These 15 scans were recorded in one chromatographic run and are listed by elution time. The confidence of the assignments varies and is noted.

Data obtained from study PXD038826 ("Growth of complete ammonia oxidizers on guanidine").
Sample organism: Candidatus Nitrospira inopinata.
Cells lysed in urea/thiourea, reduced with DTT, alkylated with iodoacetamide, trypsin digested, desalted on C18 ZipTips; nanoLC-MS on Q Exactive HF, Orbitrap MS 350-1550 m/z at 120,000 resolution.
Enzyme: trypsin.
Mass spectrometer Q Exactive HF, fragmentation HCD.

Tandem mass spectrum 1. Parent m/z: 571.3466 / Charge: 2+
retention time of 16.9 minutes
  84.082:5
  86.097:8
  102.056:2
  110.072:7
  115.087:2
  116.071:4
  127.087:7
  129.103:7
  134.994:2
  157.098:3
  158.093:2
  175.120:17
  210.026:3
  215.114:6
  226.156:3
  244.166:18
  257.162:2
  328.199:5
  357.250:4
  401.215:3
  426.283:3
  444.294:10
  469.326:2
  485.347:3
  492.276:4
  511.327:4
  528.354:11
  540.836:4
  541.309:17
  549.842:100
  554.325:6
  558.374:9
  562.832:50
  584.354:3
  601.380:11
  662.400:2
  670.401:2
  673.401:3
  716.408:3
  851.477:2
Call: LGVRDGVK(+43.01)VR - 0.35 or something unlisted - 0.65
Fragment assignments: 86.097 Imm-L/I; 158.093 y1-NH3+; 175.120 y1+; 257.162 y2-NH3+; 328.199 internal GVK(+43.01); 426.283 b4+; 541.309 b5+; 562.832 p-NH3++; 584.354 y5-NH3+; 601.380 y5+; 716.408 y6+; 851.477 b8-NH3+

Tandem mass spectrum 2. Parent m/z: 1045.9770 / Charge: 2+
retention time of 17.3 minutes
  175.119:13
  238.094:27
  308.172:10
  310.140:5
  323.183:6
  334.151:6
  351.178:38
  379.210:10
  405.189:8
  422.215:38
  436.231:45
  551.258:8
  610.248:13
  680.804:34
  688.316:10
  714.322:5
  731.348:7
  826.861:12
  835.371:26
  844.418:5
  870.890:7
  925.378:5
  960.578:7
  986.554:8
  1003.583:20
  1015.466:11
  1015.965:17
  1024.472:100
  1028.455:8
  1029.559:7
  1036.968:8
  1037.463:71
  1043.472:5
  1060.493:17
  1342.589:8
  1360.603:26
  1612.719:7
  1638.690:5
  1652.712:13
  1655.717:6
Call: (+43.01)-GHLAPPDGQDSERHDNFR - 0.85 or something unlisted - 0.15
Precursor mass error: +3.8 ppm
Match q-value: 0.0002
Species: Candidatus Nitrospira
Stretches of unproven order: G1-H2, P5-D7, G8-D10, S11-E12, N16-F17
Fragment assignments: 175.119 y1+; 238.094 b2+; 310.140 internal PPD; 323.183 a3+; 351.178 b3+; 422.215 b4+; 436.231 y3+; 551.258 y4+; 610.248 internal PPDGQD; 680.804 y11++; 688.316 y5+; 731.348 b7+; 826.861 y14-NH3++; 835.371 y14++; 844.418 y6+; 870.890 y15++; 1036.968 p-H2O++; 1037.463 p-NH3++; 1043.472 y8-NH3+; 1060.493 y8+; 1342.589 y11-H2O+; 1360.603 y11+; 1638.690 b15-NH3+; 1652.712 y14-NH3+; 1655.717 b15+

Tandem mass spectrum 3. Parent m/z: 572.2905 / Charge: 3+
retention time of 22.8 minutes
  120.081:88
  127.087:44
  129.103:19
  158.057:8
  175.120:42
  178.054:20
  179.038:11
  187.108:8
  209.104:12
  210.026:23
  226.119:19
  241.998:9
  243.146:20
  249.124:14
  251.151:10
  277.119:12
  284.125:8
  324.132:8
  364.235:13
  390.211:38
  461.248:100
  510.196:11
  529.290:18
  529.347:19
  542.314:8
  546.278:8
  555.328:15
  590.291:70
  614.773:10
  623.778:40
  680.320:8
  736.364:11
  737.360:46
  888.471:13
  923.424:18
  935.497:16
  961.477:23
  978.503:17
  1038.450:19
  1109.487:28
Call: AK(+43.01)IIHADGEFEASQR - 0.85 or something unlisted - 0.15
Precursor mass error: +3.6 ppm
Species: Candidatus Nitrospira
Stretches of unproven order: A1-K2, G8-E9, S13-Q14
Fragment assignments: 120.081 Imm-F; 175.120 y1+; 209.104 internal HA; 226.119 b2-NH3+; 243.146 b2+; 249.124 internal EF-CO; 251.151 internal IH; 277.119 internal EF; 324.132 internal HAD; 364.235 internal IIH; 390.211 y3+; 461.248 y4+; 590.291 y5+; 614.773 y11-H2O++; 623.778 y11++; 680.320 y12++; 737.360 y6+; 923.424 y8+; 961.477 b9-NH3+; 978.503 b9+; 1038.450 y9+; 1109.487 y10+

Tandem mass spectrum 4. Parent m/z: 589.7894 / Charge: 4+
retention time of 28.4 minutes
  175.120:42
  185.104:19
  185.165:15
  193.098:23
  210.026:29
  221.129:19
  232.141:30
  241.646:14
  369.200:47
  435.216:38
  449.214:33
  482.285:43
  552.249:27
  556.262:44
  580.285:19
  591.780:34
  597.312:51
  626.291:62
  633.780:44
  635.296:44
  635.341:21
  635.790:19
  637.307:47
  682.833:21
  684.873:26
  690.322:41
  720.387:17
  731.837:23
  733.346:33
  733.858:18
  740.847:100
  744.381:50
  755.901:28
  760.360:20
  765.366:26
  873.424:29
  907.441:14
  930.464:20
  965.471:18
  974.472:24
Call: IN(+0.98)RNSSSHVDASLTEFDLHGR - 0.45 or INRN(+0.98)SSSHVDASLTEFDLHGR - 0.45
Too few site-determining ions to place the modification firmly.
Species: Candidatus Nitrospira
Fragment assignments for the leading candidate: 175.120 y1+; 185.104 y3++; 232.141 y2+; 241.646 y4++; 369.200 y3+; 449.214 b8++; 482.285 y4+; 556.262 b10++; 580.285 y5-NH3+; 591.780 b11++; 597.312 y5+; 626.291 b12-H2O++; 635.296 b12++; 682.833 b13-H2O++; 744.381 y6+; 760.360 b7+; 873.424 y7+; 974.472 y8+

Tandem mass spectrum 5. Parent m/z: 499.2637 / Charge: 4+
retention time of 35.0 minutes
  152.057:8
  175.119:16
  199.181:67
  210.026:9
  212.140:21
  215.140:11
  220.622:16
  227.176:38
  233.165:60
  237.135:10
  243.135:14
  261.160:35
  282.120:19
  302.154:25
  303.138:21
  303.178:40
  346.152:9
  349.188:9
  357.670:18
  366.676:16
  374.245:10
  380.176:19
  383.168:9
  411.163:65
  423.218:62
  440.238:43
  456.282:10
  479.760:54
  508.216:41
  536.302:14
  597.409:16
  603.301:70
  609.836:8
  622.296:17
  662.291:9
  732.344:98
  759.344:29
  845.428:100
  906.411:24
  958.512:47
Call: unassigned

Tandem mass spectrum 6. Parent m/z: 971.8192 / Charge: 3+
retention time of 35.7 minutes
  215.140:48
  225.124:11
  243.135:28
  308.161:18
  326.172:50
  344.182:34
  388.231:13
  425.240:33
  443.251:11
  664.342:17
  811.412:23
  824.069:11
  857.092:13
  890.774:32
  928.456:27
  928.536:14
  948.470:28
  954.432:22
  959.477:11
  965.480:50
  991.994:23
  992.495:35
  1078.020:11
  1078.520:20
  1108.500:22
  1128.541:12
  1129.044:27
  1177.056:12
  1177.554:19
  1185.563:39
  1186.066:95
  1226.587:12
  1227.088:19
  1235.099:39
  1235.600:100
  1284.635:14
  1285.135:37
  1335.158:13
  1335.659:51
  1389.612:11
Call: ELTVVNTGDRPIQVGSHC(+57.02)HFFEVNR selected as M+2 - 0.99
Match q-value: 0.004
Species: Candidatus Nitrospira
Stretches of unproven order: E1-L2, G8-D9, R10-V14, G15-H17, F21-E22, V23-R25
Fragment assignments: 215.140 a2+; 225.124 b2-H2O+; 243.135 b2+; 326.172 b3-H2O+; 344.182 b3+; 388.231 y3+; 425.240 b4-H2O+; 443.251 b4+; 664.342 y5+; 811.412 y6+; 948.470 y7+; 965.480 p-NH3+++; 991.994 y16++; 992.495 y16++ M+1; 1078.020 y18++; 1078.520 y18++ M+1; 1108.500 y8+; 1128.541 y19++; 1129.044 y19++ M+1; 1177.056 y20-NH3++; 1177.554 y20-NH3++ M+1; 1185.563 y20++; 1186.066 y20++ M+1; 1226.587 y21-NH3++; 1227.088 y21-NH3++ M+1; 1235.099 y21++; 1235.600 y21++ M+1; 1284.635 y22++; 1285.135 y22++ M+1; 1335.158 y23++; 1335.659 y23++ M+1; 1389.612 y11+

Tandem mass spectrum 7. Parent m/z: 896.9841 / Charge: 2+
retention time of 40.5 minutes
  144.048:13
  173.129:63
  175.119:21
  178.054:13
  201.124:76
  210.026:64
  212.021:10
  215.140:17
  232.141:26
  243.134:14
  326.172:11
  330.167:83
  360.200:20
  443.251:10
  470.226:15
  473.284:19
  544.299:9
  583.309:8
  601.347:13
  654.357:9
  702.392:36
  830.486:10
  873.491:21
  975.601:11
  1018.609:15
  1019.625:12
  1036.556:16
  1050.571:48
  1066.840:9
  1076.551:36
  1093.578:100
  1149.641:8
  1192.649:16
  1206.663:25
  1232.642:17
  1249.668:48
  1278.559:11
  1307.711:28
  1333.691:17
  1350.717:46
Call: SLEITGVGYK(+43.01)TQLQGR - 0.90
Precursor mass error: +3.2 ppm
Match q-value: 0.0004
Species: Candidatus Nitrospira
Stretches of unproven order: S1-L2
Fragment assignments: 173.129 a2+; 175.119 y1+; 201.124 b2+; 215.140 internal IT; 232.141 y2+; 243.134 internal LE; 330.167 b3+; 360.200 y3+; 443.251 b4+; 473.284 y4+; 544.299 b5+; 583.309 b6-H2O+; 601.347 y5+; 702.392 y6+; 873.491 y7+; 1036.556 y8+; 1076.551 y9-NH3+; 1093.578 y9+; 1192.649 y10+; 1232.642 y11-NH3+; 1249.668 y11+; 1333.691 y12-NH3+; 1350.717 y12+

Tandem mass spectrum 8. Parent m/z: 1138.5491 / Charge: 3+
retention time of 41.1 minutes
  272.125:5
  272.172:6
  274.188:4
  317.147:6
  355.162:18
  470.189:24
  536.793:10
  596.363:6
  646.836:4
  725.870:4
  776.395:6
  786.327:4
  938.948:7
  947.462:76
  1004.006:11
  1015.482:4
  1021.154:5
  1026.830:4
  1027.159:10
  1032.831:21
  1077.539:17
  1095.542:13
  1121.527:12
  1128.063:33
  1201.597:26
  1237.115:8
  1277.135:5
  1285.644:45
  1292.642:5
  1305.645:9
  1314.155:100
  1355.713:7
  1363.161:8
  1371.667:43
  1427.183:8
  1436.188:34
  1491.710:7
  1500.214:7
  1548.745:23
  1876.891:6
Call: ATGSPQEDGPAFTFIPNMTGTGYPQNHPARPR selected as M+1 - 0.99
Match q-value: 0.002
Species: Candidatus Nitrospira
Stretches of unproven order: A1-S4, P16-M18, G20-T21, G22-Y23, P24-H27, P28-R30, P31-R32
Fragment assignments: 272.172 y2+; 317.147 b4+; 355.162 internal PQE; 470.189 internal PQED; 536.793 y9++; 596.363 y5+; 646.836 y11++; 725.870 y13++; 776.395 y14++; 786.327 b8+; 938.948 y17-NH3++; 947.462 y17++; 1004.006 y18++; 1077.539 y19++; 1128.063 y20++; 1201.597 y21++; 1237.115 y22++; 1277.135 y23-NH3++; 1285.644 y23++; 1305.645 y24-NH3++; 1314.155 y24++; 1363.161 y25-NH3++; 1371.667 y25++; 1427.183 y26-H2O++; 1436.188 y26++; 1491.710 y27-NH3++; 1500.214 y27++; 1548.745 y28++; 1876.891 y17-NH3+

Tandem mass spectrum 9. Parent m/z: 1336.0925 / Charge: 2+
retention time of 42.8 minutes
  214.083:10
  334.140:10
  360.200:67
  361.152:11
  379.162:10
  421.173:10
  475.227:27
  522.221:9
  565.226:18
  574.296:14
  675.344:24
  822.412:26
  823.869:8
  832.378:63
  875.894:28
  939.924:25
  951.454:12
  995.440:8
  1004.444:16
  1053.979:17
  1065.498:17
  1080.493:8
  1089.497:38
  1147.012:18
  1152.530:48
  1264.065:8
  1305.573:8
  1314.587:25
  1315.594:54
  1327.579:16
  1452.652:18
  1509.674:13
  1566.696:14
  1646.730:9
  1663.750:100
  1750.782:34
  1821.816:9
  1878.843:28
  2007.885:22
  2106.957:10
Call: no peptide assigned

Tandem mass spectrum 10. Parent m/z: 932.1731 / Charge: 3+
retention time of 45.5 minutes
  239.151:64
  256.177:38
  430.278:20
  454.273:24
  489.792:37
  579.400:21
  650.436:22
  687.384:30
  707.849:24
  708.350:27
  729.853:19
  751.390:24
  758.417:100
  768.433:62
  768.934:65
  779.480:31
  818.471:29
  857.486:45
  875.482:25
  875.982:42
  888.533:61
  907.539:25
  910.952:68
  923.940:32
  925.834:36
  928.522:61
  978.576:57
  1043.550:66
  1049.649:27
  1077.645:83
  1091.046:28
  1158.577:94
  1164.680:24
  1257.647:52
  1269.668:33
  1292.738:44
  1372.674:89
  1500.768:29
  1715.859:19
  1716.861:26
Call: VRPLLAEQAVSQKDVDDAVAQELAAR selected as M+2 - 0.99
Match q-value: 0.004
Species: Candidatus Nitrospira
Stretches of unproven order: V1-R2, P3-L5, Q21-E22, L23-R26
Fragment assignments: 239.151 b2-NH3+; 256.177 b2+; 430.278 y4+; 454.273 b8++; 489.792 b9++; 579.400 b5+; 650.436 b6+; 687.384 y6+; 758.417 y7+; 768.433 b14++; 768.934 b14++ M+1; 779.480 b7+; 857.486 y8+; 875.482 b16++; 875.982 b16++ M+1; 907.539 b8+; 925.834 p-NH3+++; 928.522 y9+; 978.576 b9+; 1043.550 y10+; 1049.649 a10+; 1077.645 b10+; 1158.577 y11+; 1164.680 b11+; 1257.647 y12+; 1292.738 b12+; 1372.674 y13+; 1500.768 y14+; 1715.859 y16+; 1716.861 y16+ M+1

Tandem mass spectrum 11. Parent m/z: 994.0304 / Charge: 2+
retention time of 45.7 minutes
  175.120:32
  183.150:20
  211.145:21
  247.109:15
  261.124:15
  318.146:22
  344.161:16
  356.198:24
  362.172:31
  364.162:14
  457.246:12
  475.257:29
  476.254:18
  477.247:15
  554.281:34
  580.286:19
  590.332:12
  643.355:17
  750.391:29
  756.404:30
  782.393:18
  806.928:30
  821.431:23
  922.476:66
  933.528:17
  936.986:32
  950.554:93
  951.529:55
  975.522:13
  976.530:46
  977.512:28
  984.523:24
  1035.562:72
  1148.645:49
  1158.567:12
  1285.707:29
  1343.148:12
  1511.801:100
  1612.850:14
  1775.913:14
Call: LPYTPEHLITAGIGYANR selected as M+1 - 0.99
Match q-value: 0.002
Species: Candidatus Nitrospira
Stretches of unproven order: P5-E6, G12-I13, G14-N17
Fragment assignments: 175.120 y1+; 183.150 a2+; 211.145 b2+; 261.124 internal PY; 344.161 internal PYT-H2O; 356.198 b3-H2O+; 362.172 internal PYT; 364.162 internal PEH; 457.246 b4-H2O+; 475.257 b4+; 477.247 internal PEHL; 580.286 y5+; 590.332 internal PEHLI; 643.355 y12++; 750.391 y7+; 756.404 y14++; 806.928 y15++; 821.431 y8+; 922.476 y9+; 936.986 y17++; 984.523 p-H2O++; 1035.562 y10+; 1148.645 y11+; 1285.707 y12+; 1511.801 y14+; 1612.850 y15+; 1775.913 y16+

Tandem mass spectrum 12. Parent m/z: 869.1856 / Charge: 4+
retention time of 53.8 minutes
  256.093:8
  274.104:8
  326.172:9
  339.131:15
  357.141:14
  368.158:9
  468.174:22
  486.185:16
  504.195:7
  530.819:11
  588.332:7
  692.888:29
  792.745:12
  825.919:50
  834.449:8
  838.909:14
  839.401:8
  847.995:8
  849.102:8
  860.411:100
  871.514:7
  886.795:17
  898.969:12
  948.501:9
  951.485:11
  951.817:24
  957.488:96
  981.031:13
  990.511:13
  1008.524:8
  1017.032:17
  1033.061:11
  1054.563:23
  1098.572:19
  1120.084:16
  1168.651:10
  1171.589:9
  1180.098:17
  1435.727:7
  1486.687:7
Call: ETGSEVPDLSVYYHVEAPDERLDELANRLR selected as M+1 - 0.90
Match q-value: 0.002
Species: Candidatus Nitrospira
Stretches of unproven order: E1-E5, P7-D8, S10-V11, A17-D19, E20-D23, E24-R30
Fragment assignments: 256.093 internal GSE-H2O; 274.104 internal GSE; 326.172 internal EVP; 357.141 b4-H2O+; 486.185 b5-H2O+; 504.195 b5+; 692.888 y11++; 834.449 y14++; 849.102 y21+++; 871.514 y7+; 886.795 y22+++; 898.969 y15++; 948.501 y16++; 957.488 y24+++; 990.511 y25+++; 1008.524 y17-NH3++; 1017.032 y17++; 1098.572 y18++; 1171.589 y19-NH3++; 1180.098 y19++; 1435.727 y24++

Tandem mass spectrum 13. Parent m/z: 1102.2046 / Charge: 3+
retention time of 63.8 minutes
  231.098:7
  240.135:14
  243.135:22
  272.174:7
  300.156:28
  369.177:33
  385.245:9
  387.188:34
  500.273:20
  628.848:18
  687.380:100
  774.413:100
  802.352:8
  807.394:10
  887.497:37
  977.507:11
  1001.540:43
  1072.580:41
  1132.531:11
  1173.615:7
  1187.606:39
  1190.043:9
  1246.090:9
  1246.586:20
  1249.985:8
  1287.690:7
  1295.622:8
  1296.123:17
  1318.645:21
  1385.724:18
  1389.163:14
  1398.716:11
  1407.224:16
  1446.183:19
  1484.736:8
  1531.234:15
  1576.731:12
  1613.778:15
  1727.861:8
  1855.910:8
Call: IEGLNWVLDRC(+57.02)QELEEMDANLSPSSLQR selected as M+2 - 0.99
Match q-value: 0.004
Species: Candidatus Nitrospira
Stretches of unproven order: I1-E2, L4-W6, L8-Q12, P23-R28
Fragment assignments: 243.135 b2+; 300.156 b3+; 687.380 y6+; 774.413 y7+; 807.394 b13++; 887.497 y8+; 1001.540 y9+; 1072.580 y10+; 1187.606 y11+; 1246.090 y21++; 1246.586 y21++ M+1; 1295.622 y22++; 1296.123 y22++ M+1; 1318.645 y12+; 1484.736 b12+; 1576.731 y14+; 1613.778 b13+; 1855.910 b15+

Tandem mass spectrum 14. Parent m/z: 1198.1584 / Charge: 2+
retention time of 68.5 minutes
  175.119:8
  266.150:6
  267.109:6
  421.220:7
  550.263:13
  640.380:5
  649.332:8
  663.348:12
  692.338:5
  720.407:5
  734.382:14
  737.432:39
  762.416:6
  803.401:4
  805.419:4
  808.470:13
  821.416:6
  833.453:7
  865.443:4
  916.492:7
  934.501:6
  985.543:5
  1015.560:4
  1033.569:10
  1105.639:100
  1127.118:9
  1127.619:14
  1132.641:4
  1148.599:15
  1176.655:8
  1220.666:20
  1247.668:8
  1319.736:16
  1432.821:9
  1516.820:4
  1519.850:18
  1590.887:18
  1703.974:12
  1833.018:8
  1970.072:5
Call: (+43.01)-VPSVHELASLVDPSIAPPGPTLR - 0.90
Precursor mass error: +4.8 ppm
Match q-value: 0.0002
Species: Candidatus Nitrospira
Stretches of unproven order: P2-V4, P13-I15, P18-L22
Fragment assignments: 175.119 y1+; 266.150 internal APP; 267.109 internal HE; 421.220 internal PSVH; 550.263 internal PSVHE; 640.380 y6+; 663.348 internal PSVHEL; 692.338 b6+; 720.407 y7-NH3+; 737.432 y7+; 805.419 b7+; 808.470 y8+; 985.543 y19++; 1105.639 y11+; 1127.118 y22++; 1127.619 y22++ M+1; 1220.666 y12+; 1319.736 y13+; 1432.821 y14+; 1519.850 y15+; 1590.887 y16+; 1703.974 y17+; 1833.018 y18+; 1970.072 y19+

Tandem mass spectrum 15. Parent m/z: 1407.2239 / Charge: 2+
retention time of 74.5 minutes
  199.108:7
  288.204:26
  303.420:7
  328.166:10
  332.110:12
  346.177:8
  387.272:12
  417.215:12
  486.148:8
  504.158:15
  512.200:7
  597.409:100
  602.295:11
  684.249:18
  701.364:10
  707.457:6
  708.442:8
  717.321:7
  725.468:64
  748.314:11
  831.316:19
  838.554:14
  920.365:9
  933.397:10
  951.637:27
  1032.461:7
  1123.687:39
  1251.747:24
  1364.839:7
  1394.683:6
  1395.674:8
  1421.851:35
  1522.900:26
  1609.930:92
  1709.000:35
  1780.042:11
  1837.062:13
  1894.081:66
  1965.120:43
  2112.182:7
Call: (+43.01)-ESEDPTFAGGAVSTGLQGDLIQPLVIR - 0.60 or something unlisted - 0.40
Fragment assignments: 199.108 internal PT; 288.204 y2+; 328.166 internal PTF-H2O; 332.110 internal SED; 346.177 internal PTF; 387.272 y3+; 417.215 internal PTFA; 486.148 b4-H2O+; 504.158 b4+; 597.409 y5+; 684.249 b6-H2O+; 708.442 y6-NH3+; 725.468 y6+; 831.316 b7-H2O+; 838.554 y7+; 920.365 b8+; 951.637 y8+; 1123.687 y10+; 1251.747 y11+; 1364.839 y12+; 1421.851 y13+; 1522.900 y14+; 1609.930 y15+; 1709.000 y16+; 1780.042 y17+; 1837.062 y18+; 1894.081 y19+; 1965.120 y20+; 2112.182 y21+